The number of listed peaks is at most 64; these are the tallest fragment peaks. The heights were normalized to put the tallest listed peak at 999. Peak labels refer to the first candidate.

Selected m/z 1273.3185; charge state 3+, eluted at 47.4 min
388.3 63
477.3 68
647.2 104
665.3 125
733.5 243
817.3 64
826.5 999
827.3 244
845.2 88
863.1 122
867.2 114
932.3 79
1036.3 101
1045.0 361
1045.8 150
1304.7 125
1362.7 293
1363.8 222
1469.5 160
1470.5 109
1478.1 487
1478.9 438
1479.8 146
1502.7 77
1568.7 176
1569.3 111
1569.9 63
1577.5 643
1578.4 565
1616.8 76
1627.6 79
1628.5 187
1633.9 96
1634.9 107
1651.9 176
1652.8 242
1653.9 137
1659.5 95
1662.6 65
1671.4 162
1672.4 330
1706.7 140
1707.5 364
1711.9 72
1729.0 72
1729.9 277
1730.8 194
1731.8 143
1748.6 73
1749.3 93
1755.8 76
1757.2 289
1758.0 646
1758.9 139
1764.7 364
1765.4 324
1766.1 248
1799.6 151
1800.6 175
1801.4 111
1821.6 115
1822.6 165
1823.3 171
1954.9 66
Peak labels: 1577.5 y30++, 1478.1 y28++, 1707.5 b31++, 1764.7 b32++, 1045.0 y19++, 1729.9 b15, 733.5 y13++, 1730.8 b15 13C, 1651.9 y15, 1822.6 b33++, 1671.4 y32++, 1706.7 y33++, 665.3 b4, 1634.9 y15-NH3, 1633.9 y15-H2O, 1755.8 b32-H2O++, 1711.9 b15-H2O, 477.3 b2, 1954.9 b17, 1662.6 y32-H2O++, 388.3 y3-NH3
Likeliest peptide: [iTRAQ8plex]-TASTPTPPQTGGSLEPQPN[Deamidated]GESPQVAVIIRPDDR
Estimated confidence: very likely
Modified residues: an iTRAQ 8-plex tag on the N-terminus and deamidation on N19 | Calculated mass: 3816.9437 Da | Mass error: -2.6 ppm | Matched intensity: 34% | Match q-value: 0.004 | Precursor neutral mass: 3816.934 Da

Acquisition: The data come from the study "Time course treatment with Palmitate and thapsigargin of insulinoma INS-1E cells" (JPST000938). Source organism: Rattus rattus. The sample: material: INS-1E insulinoma cells; strain: INS-1E. Digestion was done with trypsin. MS instrument: LTQ Orbitrap Velos | fragmentation: CID. MS2 resolution: low (0.5 m/z tolerance).